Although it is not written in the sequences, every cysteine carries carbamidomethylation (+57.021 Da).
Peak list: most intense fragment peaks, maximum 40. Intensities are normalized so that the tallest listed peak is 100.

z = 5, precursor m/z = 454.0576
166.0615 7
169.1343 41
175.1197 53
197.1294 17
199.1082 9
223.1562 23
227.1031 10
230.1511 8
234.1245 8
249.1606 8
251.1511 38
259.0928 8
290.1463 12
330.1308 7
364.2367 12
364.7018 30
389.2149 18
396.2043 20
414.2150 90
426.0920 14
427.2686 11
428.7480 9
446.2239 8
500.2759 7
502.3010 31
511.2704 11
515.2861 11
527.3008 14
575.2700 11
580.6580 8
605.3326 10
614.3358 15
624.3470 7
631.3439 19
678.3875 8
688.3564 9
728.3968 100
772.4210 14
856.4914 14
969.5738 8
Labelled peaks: 175.1197 y1; 290.1463 y2; 389.2149 y3; 502.3010 y4; 631.3439 y5; 728.3968 y6; 364.7018 y6(2+); 856.4914 y7; 428.7480 y7(2+); 969.5738 y8; 614.3358 y10(2+); 678.3875 y11(2+); 772.4210 y13(2+); 515.2861 y13(3+); 580.6580 y15(3+); 414.2150 b3; 527.3008 b4; 624.3470 b5; 605.3326 y10-18(2+); 396.2043 b3-18; 249.1606 a2; 169.1343 internal-PV-28; 197.1294 internal-PV; 199.1082 internal-PE-28; 223.1562 internal-LH-28; 227.1031 internal-PE; 230.1511 internal-TK; 251.1511 internal-LH; 259.0928 internal-EE; 364.2367 internal-LHI; 446.2239 internal-STKE; 500.2759 internal-KEEI
Best match: YLHIPVSTKEEIKPELVDR (0.99)
Formula: C103H168N26O31 | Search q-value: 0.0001 | Stretches of unproven order: Y1-H3, S7-T8

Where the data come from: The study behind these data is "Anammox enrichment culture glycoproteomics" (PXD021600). Species listed for the study: Candidatus Kuenenia stuttgartensis and Candidatus Brocadia sapporoensis. The study characterises the surface-layer protein glycosylation of anammox bacteria, mainly Ca. Kuenenia stuttgartiensis, using a new untargeted glycoproteomics approach that bins glycan masses from high-resolution shotgun proteomics data. Enrichment culture biomass and a gel-isolated putative surface-layer protein of Ca. Brocadia sapporoensis were analysed. Conditions of this sample: material: enrichment culture biomass. The enzyme used for digestion was trypsin. Fragment spectra were generated by HCD and measured on Q Exactive.